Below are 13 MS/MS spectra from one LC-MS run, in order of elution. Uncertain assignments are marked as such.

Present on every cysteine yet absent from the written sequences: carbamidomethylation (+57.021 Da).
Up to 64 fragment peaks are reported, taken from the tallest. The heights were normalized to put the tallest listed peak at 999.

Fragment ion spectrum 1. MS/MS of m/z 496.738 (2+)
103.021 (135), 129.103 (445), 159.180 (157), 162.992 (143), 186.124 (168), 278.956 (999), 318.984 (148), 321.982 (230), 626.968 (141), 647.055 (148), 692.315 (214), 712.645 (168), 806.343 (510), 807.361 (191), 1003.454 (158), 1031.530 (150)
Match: GKNEEMQR selected as M+1 (65%); else none of these (35%)
Neutral mass: 991.461 Da (M+1 peak)
Peak labels: 692.315 y5; 806.343 y6; 186.124 b2

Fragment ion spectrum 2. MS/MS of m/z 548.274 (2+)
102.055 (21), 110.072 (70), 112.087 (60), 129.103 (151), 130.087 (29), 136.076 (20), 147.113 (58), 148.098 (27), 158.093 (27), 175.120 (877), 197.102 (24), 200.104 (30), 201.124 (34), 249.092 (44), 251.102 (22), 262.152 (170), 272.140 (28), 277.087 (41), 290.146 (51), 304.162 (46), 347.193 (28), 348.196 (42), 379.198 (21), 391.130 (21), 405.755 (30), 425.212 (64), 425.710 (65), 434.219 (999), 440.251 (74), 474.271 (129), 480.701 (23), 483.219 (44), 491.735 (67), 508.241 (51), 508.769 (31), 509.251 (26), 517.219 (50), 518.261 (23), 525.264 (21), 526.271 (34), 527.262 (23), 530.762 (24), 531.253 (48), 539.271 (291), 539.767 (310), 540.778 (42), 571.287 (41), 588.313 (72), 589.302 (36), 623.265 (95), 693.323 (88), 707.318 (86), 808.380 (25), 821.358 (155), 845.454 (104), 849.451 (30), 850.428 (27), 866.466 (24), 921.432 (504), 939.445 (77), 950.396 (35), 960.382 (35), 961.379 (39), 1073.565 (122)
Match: LDKENAIDR and a sodium ion in place of a proton (+21.982 Da), position not fixed by the fragments (45%); else LDKENALDR and a sodium ion in place of a proton (+21.982 Da), position not fixed by the fragments (45%)
The sequence fits with Ile and with Leu.
Neutral mass: 1094.533 Da
Peak labels (best match): 175.120 y1; 290.146 y2; 474.271 y4; 588.313 y5; 845.454 y7; 491.735 y8++; 251.102 b2; 379.198 b3; 508.241 b4; 693.323 b6; 921.432 b8; 158.093 y1-NH3; 272.140 y2-H2O; 571.287 y5-NH3; 483.219 y8-NH3++; 539.271 precursor-H2O++; 539.767 precursor-NH3++; 102.055 immonium E; 112.087 immonium R-NH3

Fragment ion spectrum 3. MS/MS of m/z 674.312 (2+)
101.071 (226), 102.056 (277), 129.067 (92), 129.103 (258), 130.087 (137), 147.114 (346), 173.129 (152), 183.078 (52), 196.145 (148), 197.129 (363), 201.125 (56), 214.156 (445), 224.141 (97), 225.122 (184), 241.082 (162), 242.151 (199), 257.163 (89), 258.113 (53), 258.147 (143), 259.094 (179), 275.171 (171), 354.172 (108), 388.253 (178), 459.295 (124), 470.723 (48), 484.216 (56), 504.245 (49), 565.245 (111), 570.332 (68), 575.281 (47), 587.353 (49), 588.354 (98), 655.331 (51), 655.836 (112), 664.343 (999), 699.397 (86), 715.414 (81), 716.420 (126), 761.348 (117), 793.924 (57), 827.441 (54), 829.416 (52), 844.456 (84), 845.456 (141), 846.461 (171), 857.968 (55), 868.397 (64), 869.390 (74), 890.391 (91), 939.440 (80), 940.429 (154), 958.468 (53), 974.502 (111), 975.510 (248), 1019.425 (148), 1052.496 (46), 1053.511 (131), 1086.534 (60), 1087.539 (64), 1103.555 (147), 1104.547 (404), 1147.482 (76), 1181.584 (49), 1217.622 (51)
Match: SLQEQ[Deamidated]ADAAEER (75%); else GGEEEEEERRK (10%); else none of these (15%)
The evidence is split between these peptides.
Neutral mass: 1346.609 Da
Peak labels (best match): 504.245 y4; 575.281 y5; 761.348 y7; 890.391 y8; 1019.425 y9; 1147.482 y10; 201.125 b2; 565.245 y10-H2O++; 173.129 a2; 101.071 immonium Q; 102.056 immonium E

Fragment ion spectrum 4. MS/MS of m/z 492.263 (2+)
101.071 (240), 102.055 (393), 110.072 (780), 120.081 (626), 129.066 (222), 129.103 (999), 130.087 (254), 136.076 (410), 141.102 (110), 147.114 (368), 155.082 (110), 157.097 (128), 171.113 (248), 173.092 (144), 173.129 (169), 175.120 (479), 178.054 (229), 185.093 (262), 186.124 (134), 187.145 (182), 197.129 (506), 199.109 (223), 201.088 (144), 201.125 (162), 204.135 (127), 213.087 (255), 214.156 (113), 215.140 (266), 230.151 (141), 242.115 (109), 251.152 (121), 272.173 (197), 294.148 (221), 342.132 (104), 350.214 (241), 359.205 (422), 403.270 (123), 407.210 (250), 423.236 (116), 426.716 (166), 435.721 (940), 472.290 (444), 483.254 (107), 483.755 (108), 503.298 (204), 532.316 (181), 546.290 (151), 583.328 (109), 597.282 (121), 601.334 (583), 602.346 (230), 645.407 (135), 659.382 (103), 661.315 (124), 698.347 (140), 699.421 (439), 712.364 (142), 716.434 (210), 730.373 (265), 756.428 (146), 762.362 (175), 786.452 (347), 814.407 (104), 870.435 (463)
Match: LGT[Dehydrated]EEISPR (50%); else LGTE[Dehydrated]EISPR (40%)
These differ only in where the modification sits.
Neutral mass: 982.511 Da
Peak labels (best match): 175.120 y1; 272.173 y2; 359.205 y3; 472.290 y4; 601.334 y5; 730.373 y6; 407.210 y7++; 870.435 y8; 435.721 y8++; 171.113 b2; 583.328 y5-H2O; 426.716 y8-H2O++; 483.254 precursor-H2O++; 483.755 precursor-NH3++; 342.132 int. T[Dehydrated]EE; 102.055 immonium E

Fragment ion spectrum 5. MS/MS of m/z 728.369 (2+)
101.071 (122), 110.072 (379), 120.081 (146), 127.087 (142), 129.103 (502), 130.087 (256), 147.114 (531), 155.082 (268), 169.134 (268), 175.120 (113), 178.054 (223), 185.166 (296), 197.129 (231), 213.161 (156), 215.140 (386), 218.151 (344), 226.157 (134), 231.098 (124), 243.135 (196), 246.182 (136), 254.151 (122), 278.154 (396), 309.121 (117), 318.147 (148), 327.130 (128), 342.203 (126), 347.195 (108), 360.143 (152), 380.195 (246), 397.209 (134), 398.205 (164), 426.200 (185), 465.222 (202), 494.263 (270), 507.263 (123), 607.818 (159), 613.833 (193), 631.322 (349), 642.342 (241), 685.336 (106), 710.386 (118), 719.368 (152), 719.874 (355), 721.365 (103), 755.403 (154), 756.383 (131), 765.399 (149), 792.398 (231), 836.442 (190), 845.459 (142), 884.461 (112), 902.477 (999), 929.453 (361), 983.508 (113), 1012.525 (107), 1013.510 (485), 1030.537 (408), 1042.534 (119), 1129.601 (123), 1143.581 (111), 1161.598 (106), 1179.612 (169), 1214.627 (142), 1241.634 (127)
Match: TEELEVSN[Deamidated]GHLVK (50%); else none of these (50%)
Neutral mass: 1454.723 Da
Peak labels: 147.114 y1; 246.182 y2; 755.403 y7; 983.508 y9; 231.098 b2; 360.143 b3; 129.103 y1-H2O; 130.087 y1-NH3; 719.368 precursor-H2O++; 110.072 immonium H

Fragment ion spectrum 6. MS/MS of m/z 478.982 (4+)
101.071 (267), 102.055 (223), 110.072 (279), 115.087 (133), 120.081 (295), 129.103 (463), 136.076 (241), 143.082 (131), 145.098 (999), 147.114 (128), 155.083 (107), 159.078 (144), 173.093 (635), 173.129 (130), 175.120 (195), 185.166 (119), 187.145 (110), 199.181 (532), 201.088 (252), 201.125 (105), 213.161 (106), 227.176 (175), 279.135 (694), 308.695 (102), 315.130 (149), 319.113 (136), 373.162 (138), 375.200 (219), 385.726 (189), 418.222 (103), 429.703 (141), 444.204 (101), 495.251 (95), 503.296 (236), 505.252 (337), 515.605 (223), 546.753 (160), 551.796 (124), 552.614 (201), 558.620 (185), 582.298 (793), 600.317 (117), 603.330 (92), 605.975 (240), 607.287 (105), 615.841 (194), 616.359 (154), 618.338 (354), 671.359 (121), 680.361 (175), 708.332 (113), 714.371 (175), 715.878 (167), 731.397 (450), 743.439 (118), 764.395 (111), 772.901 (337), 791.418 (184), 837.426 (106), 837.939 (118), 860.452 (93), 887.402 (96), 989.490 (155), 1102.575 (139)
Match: HEM[Oxidation]PPHIYAITD[Dehydrated]TAYR (20%); else HEM[Oxidation]PPHIYAITDT[Dehydrated]AYR (10%); else none of these (70%)
These differ only in where the modification sits.
Neutral mass: 1911.899 Da
Peak labels (best match): 175.120 y1; 607.287 y5; 708.332 y6; 373.162 b6++; 429.703 b7++; 546.753 b9++; 102.055 immonium E; 110.072 immonium H; 136.076 immonium Y

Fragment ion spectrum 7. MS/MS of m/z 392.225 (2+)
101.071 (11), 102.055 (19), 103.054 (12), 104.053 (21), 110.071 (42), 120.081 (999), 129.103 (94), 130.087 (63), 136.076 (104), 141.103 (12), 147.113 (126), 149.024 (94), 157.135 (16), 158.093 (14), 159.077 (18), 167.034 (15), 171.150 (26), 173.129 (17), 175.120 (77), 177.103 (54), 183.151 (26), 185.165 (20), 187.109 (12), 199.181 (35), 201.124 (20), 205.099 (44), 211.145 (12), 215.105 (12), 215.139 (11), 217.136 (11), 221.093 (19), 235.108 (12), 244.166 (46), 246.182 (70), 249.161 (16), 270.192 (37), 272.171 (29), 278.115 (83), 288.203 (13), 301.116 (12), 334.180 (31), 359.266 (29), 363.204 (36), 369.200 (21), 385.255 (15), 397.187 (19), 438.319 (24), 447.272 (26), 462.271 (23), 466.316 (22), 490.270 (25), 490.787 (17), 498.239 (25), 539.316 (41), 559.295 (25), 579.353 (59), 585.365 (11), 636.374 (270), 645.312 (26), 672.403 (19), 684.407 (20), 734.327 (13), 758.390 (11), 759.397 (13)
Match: FGGYLVK (95%)
Chemical formula: C39H58N8O9 | Matched intensity: 63% | Neutral mass: 782.435 Da | Order not fixed by the main ion series: G3-Y4
Peak labels: 147.113 y1; 246.182 y2; 359.266 y3; 579.353 y5; 636.374 y6; 205.099 b2; 129.103 y1-H2O; 130.087 y1-NH3; 177.103 a2; 221.093 int. GY; 278.115 int. GGY; 120.081 immonium F; 136.076 immonium Y

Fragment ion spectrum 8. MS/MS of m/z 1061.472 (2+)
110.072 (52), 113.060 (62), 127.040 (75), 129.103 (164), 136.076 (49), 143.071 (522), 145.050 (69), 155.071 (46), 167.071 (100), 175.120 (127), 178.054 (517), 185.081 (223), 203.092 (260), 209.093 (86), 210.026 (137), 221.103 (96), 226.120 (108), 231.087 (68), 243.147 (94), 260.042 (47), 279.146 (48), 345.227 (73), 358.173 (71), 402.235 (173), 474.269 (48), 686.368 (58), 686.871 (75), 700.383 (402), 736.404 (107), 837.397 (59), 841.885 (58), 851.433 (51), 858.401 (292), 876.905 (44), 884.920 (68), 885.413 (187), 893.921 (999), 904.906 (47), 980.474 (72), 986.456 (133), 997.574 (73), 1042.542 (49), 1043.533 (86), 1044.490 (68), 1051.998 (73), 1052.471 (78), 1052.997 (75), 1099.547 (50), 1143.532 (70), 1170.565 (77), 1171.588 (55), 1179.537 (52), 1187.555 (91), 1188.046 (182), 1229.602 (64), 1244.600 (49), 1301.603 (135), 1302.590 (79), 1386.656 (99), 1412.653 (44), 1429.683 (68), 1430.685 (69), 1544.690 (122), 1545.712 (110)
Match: YEN[Deamidated]DGGVSEAIQPENDIDR (55%); else YENDGGVSEAIQPENDIDR selected as M+1 (30%)
A deamidated peptide is hard to tell from a heavier isotope of the unmodified one.
Neutral mass: 2120.929 Da
Peak labels (best match): 175.120 y1; 858.401 y7; 986.456 y8; 1099.547 y9; 1386.656 y12; 1052.471 precursor-H2O++; 136.076 immonium Y

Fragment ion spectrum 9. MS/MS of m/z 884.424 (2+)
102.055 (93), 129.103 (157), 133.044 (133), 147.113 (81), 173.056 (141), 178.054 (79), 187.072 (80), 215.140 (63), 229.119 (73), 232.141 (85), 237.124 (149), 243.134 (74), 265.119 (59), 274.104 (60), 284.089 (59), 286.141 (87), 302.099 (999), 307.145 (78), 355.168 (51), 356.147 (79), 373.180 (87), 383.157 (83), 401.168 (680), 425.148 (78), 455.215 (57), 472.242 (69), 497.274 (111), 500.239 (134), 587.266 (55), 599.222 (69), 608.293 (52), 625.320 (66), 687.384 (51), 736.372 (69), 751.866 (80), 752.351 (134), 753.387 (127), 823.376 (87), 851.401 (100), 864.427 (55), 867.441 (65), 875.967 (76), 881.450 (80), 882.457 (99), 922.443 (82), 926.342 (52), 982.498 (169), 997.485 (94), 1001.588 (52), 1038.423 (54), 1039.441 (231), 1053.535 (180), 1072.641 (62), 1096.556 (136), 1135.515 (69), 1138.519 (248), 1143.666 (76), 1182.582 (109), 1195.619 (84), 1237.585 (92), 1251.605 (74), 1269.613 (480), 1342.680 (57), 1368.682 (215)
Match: TYCFVVDSKEEYVK selected as M+1 (90%)
Chemical formula: C80H119N17O26S | Matched intensity: 18% | Neutral mass: 1766.833 Da (M+1 peak) | Order not fixed by the main ion series: T1-Y2, S8-V13
Peak labels: 147.113 y1; 882.457 y7; 997.485 y8; 1096.556 y9; 1195.619 y10; 1342.680 y11; 751.866 y12++; 265.119 b2; 425.148 b3; 129.103 y1-H2O; 752.351 b6-H2O; 237.124 a2; 102.055 immonium E; 133.044 immonium C(cam)

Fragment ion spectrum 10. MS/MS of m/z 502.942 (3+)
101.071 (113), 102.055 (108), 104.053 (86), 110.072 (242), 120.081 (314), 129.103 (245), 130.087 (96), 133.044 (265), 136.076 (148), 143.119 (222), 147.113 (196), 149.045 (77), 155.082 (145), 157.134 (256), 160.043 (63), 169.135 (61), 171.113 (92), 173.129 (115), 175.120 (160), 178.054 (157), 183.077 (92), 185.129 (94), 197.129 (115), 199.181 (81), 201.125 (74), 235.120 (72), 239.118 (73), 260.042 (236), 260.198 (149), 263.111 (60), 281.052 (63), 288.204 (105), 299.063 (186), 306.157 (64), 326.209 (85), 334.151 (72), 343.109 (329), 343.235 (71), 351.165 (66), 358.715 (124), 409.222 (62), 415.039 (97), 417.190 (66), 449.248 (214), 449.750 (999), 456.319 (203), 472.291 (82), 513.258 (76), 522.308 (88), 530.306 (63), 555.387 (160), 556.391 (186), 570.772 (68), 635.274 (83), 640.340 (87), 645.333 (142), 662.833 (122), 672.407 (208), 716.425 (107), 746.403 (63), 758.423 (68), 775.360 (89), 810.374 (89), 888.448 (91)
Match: GLTHIITMDLHQK (35%); else GLTHLITMDLHQK (35%); else none of these (30%)
The sequence fits with Ile and with Leu.
Neutral mass: 1505.804 Da
Peak labels (best match): 147.113 y1; 640.340 y5; 171.113 b2; 409.222 b4; 522.308 b5; 129.103 y1-H2O; 130.087 y1-NH3; 143.119 a2; 101.071 immonium Q; 104.053 immonium M; 110.072 immonium H

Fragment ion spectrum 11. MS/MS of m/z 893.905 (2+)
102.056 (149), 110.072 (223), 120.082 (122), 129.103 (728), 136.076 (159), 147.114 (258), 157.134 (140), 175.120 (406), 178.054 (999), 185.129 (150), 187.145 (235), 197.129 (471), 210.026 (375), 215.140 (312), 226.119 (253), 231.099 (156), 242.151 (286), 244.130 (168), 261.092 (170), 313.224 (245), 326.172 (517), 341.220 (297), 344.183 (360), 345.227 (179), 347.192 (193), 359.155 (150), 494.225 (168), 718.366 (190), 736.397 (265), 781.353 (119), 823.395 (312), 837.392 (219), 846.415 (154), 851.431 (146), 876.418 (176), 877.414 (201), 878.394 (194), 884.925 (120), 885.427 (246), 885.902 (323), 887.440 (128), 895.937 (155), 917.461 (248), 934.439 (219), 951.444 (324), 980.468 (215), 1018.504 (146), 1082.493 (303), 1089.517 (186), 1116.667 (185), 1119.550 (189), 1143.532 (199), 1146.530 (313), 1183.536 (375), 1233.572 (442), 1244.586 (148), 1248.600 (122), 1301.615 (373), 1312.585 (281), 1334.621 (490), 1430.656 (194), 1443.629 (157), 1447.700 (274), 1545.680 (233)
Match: LTEMETMQSQ[Deamidated]LM[Oxidation]AEK (90%)
Chemical formula: C72H123N17O29S3 | Matched intensity: 31% | Neutral mass: 1785.795 Da | Order not fixed by the main ion series: L1-T2, S9-L11, A13-E14
Peak labels: 147.114 y1; 347.192 y3; 494.225 y4; 823.395 y7; 951.444 y8; 1082.493 y9; 1183.536 y10; 1312.585 y11; 1443.629 y12; 215.140 b2; 344.183 b3; 129.103 y1-H2O; 197.129 b2-H2O; 326.172 b3-H2O; 187.145 a2; 102.056 immonium E

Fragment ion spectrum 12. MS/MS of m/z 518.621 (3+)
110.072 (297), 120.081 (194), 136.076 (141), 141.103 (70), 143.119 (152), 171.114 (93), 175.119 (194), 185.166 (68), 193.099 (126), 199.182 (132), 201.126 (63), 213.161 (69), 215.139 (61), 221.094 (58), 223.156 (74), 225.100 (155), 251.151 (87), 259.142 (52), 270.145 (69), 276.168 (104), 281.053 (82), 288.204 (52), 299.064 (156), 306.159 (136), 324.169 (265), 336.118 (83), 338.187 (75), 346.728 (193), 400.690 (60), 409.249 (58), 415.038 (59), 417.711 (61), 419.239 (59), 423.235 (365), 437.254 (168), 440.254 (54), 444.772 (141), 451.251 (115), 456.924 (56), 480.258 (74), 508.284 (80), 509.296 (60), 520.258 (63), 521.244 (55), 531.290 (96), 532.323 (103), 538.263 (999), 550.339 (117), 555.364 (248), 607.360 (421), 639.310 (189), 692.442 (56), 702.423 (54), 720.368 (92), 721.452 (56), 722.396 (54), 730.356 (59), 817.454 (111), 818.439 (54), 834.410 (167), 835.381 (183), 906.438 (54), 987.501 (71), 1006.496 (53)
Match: VSHLLGINVT[Dehydrated]DFTR (30%); else VSHLLGINVTD[Dehydrated]FTR (20%); else none of these (50%)
These differ only in where the modification sits.
Neutral mass: 1552.841 Da
Peak labels (best match): 175.119 y1; 276.168 y2; 423.235 y3; 538.263 y4; 720.368 y6; 834.410 y7; 417.711 y7++; 324.169 b3; 437.254 b4; 550.339 b5; 607.360 b6; 259.142 y2-NH3; 520.258 y4-H2O; 521.244 y4-NH3; 987.501 y9-NH3; 306.159 b3-H2O; 419.239 b4-H2O; 532.323 b5-H2O; 702.423 b7-H2O; 817.454 b8-NH3; 143.119 int. LG-CO; 171.114 int. LG; 223.156 int. HL-CO; 225.100 int. SH; 251.151 int. HL; 338.187 int. SHL; 110.072 immonium H; 120.081 immonium F

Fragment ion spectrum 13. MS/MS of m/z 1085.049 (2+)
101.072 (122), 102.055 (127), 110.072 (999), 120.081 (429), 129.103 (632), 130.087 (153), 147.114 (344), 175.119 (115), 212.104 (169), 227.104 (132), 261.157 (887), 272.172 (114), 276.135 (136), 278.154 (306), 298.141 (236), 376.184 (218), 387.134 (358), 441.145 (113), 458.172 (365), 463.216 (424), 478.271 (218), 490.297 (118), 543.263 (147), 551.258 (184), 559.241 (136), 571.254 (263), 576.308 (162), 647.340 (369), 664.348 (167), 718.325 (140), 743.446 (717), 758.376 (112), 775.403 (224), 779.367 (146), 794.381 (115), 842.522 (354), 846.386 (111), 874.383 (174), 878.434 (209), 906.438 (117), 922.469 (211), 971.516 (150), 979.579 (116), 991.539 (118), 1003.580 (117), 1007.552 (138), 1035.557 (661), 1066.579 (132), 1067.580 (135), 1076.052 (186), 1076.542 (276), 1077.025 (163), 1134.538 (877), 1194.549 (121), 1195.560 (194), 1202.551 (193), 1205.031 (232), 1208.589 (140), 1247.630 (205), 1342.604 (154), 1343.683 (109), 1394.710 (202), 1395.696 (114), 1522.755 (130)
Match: KIEFEQFLPMMQAISN[Deamidated]NK (95%)
Chemical formula: C97H153N23O29S2 | Matched intensity: 46% | Neutral mass: 2168.083 Da | Order not fixed by the main ion series: K1-E5, P9-M10
Peak labels: 147.114 y1; 261.157 y2; 376.184 y3; 463.216 y4; 576.308 y5; 906.438 y8; 1134.538 y10; 1247.630 y11; 647.340 b5; 775.403 b6; 922.469 b7; 1035.557 b8; 1394.710 b11; 1522.755 b12; 129.103 y1-H2O; 130.087 y1-NH3; 758.376 b6-NH3; 1076.052 precursor-H2O++; 1076.542 precursor-NH3++; 559.241 int. PMMQA; 101.072 immonium Q; 102.055 immonium E; 120.081 immonium F

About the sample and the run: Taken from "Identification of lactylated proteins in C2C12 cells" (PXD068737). The sample derives from Mus musculus. Digest: trypsin. MS instrument: Orbitrap Exploris 480 | fragmentation: HCD.